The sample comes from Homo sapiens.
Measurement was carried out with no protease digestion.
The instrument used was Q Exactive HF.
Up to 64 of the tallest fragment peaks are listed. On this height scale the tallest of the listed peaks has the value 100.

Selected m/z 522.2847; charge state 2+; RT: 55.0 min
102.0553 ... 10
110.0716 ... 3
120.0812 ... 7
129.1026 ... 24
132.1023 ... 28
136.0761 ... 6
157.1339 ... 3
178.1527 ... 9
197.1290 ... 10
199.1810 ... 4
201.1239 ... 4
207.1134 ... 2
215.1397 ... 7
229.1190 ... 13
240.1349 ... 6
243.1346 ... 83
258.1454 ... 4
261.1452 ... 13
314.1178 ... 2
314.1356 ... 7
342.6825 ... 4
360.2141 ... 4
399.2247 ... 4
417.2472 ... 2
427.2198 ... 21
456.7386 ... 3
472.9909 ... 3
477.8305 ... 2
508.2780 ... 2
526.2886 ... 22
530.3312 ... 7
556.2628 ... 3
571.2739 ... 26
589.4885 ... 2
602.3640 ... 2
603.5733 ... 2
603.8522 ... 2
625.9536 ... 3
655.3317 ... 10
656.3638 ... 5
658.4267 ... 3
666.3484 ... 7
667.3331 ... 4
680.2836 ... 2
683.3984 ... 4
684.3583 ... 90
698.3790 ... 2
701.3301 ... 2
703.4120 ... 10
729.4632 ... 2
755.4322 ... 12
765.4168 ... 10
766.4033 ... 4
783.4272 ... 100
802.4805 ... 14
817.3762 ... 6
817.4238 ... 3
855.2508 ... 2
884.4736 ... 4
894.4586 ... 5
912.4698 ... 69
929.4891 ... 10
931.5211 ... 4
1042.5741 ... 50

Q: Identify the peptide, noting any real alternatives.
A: KEPSEIVEL
Est. probability: 0.99
Next best: none close

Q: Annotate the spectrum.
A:
102.0553	Imm-E
132.1023	y1
201.1239	internal VE-CO
229.1190	internal VE
240.1349	b2-H2O
243.1346	y2-H2O
258.1454	b2
261.1452	y2
314.1356	internal EPS
342.6825	b6²⁺
360.2141	y3
427.2198	internal PSEI
456.7386	b8²⁺
526.2886	internal PSEIV
571.2739	b5
655.3317	internal PSEIVE
656.3638	a6
666.3484	b6-H2O
667.3331	b6-NH3
684.3583	b6
755.4322	a7
765.4168	b7-H2O
766.4033	b7-NH3
783.4272	b7
884.4736	a8
894.4586	b8-H2O
912.4698	b8

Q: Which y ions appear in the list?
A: y1, y2 and y3.

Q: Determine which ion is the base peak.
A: Peak at m/z 783.4272, assigned b7: the first 7 residues (KEPSEIV), charge 1+.